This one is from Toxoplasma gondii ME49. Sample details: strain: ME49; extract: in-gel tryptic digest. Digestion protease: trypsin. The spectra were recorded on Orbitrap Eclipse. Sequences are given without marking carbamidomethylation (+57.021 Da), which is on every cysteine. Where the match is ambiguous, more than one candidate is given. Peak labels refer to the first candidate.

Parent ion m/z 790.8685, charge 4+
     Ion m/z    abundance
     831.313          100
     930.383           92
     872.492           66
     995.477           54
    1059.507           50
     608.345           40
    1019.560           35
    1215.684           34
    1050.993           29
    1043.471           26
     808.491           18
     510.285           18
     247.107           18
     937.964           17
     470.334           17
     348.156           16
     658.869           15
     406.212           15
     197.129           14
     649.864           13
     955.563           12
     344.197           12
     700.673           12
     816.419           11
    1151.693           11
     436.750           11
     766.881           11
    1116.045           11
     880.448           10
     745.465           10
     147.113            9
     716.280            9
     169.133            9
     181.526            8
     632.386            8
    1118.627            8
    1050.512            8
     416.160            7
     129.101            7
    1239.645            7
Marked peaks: 147.113 is y1, 406.212 is y3, 632.386 is y5, 745.465 is y6, 766.881 is y12^2+, 816.419 is y13^2+, 880.448 is y14^2+, 937.964 is y15^2+, 995.477 is y16^2+, 1059.507 is y17^2+, 1116.045 is y18^2+, 716.280 is b6, 831.313 is b7, 416.160 is b7^2+, 930.383 is b8, 1043.471 is b9, 129.101 is y1-H2O, 1050.512 is y17-H2O^2+, 1050.993 is y17-NH3^2+
Sequences that fit: {"ERGEEDDVIQDDQVEEREEDLLLMQK": "99%"}
PTMs: none | Mass error: -2.1 ppm | Backbone bonds with an ion: 13 of 25 | Organism: Toxoplasma gondii | Order taken from the database: E1-D6, E15-D20, M24-Q25
Further peaks fit a co-eluting peptide: YTTPVFPM[+15.9949]SAPLIK, 2+, precursor 790.92. Ions: 470.334 is y4, 872.492 is y8, 1019.560 is y9, 1118.627 is y10, 1215.684 is y11